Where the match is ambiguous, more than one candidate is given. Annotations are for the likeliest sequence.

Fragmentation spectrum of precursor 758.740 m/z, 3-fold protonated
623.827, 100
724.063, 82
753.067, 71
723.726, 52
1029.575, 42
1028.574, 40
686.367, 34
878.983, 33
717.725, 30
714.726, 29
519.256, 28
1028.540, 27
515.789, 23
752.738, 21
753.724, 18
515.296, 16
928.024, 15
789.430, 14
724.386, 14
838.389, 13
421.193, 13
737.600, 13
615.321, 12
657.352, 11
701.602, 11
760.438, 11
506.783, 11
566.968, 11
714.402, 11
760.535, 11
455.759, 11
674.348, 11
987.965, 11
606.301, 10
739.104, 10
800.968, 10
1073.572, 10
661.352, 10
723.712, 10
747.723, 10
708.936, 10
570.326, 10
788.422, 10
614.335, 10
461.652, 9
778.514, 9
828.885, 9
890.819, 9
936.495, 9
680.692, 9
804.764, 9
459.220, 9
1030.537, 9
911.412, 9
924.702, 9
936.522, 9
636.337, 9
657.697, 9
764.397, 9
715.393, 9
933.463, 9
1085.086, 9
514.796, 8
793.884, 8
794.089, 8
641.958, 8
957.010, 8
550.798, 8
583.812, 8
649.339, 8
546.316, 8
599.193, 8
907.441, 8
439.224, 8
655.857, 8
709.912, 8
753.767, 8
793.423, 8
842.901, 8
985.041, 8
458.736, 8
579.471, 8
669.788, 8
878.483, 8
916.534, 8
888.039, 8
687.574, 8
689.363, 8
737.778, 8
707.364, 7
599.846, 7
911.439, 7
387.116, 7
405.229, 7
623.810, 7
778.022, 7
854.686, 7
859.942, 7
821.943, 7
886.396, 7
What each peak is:
y4 421.19
int. KNSE 459.22
b9-H2O^2+ 506.78
y10^2+ 514.80
b9^2+ 515.79
b4 519.26
b10-NH3^2+ 550.80
b5-H2O 614.34
b5-NH3 615.32
b11^2+ 623.83
b6 689.36
precursor-H2O^3+ 752.74
precursor-NH3^3+ 753.07
a7 760.44
b7 788.42
y15^2+ 793.42
y16^2+ 821.94
y17^2+ 878.48
b8 916.53
b18^2+ 985.04
b19^2+ 1028.54
y10 1028.57
y10 13C 1029.58
y20^2+ 1073.57
b20^2+ 1085.09
Candidates:
#1 KFQDLGVKNSEPAARLVDSLS, probability 0.99
Formula: C99H164N28O33; Backbone bonds with an ion: 12 of 20; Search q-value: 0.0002; Protein match: Septin-9 (Septin9, Q80UG5); Residues: 62-82; Measured neutral mass: 2273.198 Da

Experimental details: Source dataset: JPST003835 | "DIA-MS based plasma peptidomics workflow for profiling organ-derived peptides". Sample: Mus musculus. Recorded for this sample: material: kidney; extract: endogenous peptide extract. The peptides under study were measured in the absence of a protease digestion step. Acquired on timsTOF HT.